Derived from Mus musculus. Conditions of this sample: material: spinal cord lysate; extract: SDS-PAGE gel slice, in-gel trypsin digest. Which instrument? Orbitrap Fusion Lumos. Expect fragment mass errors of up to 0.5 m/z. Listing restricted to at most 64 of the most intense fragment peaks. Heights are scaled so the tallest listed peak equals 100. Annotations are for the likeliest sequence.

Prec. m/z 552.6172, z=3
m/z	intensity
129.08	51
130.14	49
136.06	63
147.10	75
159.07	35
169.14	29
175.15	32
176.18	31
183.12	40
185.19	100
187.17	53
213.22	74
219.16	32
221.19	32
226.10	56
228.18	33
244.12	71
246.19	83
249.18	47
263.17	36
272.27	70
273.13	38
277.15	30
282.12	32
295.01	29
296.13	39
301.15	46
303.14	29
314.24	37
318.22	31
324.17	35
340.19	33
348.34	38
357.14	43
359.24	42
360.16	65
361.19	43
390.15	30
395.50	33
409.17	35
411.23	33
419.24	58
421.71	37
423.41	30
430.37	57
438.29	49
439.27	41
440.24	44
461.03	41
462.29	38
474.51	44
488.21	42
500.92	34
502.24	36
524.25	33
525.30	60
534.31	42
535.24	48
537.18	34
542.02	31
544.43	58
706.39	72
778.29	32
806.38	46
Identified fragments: 147.10: y1; 246.19: y2; 359.24: y3; 430.37: y4; 706.39: y6; 159.07: b2; 419.24: b4; 440.24: b8²⁺; 129.08: y1-H2O; 228.18: y2-H2O; 244.12: a3
Top hit: TGLFTPDM[+15.9949]AFEAIVK - 0.99
Modifications: oxidation on M8; Molecular formula: C76H118N16O23S; Calculated mass: 1654.8276 Da; Precursor mass error: +1.3 ppm; Protein: Dynamin-3 (Dnm3, Q8BZ98); Residues: 400-414; Order not fixed by the main ion series: T1-G2, L3-F4, T5-M8, F10-E11